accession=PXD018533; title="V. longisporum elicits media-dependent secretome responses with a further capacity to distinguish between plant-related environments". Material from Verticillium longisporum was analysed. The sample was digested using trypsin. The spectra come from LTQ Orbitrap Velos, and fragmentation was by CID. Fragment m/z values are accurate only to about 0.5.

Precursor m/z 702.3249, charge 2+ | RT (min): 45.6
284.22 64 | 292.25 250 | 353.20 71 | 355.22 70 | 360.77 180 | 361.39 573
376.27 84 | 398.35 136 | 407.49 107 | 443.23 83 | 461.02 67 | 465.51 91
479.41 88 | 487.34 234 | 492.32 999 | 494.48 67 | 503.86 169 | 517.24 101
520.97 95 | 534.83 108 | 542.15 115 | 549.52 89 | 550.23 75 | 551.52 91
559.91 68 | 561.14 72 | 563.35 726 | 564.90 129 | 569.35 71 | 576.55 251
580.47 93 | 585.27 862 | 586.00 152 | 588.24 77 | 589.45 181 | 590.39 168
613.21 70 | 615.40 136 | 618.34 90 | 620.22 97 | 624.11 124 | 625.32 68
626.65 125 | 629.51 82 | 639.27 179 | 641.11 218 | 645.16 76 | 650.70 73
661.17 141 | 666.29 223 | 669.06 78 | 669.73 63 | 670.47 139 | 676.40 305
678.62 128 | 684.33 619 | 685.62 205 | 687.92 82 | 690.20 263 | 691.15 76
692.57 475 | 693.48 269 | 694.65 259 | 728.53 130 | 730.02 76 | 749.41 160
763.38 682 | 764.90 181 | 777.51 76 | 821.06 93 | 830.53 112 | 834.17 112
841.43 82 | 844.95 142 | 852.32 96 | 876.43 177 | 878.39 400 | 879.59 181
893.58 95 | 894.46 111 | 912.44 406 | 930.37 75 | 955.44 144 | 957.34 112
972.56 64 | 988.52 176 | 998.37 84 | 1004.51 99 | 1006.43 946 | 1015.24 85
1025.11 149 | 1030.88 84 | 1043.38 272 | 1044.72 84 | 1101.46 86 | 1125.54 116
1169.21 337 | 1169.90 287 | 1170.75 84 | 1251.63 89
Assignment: YAYQDSLAMWR, 99%
Modified residues: none
Chemical formula: C64H90N16O18S
Calculated mass: 1402.6340 Da
Error: +0.9 ppm
Matched intensity: 41%
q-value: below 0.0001
Ion assignments: y2+ = 361.39; b3+ = 398.35; y3+ = 492.32; y8++ = 503.86; y4+ = 563.35; y9++ = 585.27; a5+ = 613.21; b5+ = 641.11; y5+ = 676.40; y6+ = 763.38; b7+ = 841.43; y7+ = 878.39; b8-H2O+ = 894.46; b8+ = 912.44; y8-H2O+ = 988.52; y8+ = 1006.43; b9+ = 1043.38; y9+ = 1169.21